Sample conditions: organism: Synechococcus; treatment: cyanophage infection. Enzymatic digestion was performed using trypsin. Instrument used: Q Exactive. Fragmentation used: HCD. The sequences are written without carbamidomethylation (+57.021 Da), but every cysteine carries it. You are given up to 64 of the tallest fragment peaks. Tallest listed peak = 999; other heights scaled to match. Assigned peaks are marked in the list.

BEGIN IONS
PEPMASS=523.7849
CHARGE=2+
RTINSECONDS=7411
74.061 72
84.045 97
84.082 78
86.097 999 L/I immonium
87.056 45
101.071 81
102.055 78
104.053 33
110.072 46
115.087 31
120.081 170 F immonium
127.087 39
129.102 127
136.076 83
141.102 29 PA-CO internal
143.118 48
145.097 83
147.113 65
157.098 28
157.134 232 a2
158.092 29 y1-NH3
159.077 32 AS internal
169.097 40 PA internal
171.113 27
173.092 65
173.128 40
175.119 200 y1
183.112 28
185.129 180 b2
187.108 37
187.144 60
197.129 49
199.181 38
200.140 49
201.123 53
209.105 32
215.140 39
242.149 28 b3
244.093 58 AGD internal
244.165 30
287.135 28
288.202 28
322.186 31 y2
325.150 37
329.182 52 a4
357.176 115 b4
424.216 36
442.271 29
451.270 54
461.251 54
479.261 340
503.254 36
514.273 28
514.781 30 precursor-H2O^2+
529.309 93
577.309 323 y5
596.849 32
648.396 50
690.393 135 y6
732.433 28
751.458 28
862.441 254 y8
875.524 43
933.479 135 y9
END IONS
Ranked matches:
- IAGDLPASFR: 99%
Calculated monoisotopic mass: 1045.5556 Da
Precursor error: -0.4 ppm
Intensity explained: 55%
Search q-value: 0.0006
Neutral mass: 1045.555 Da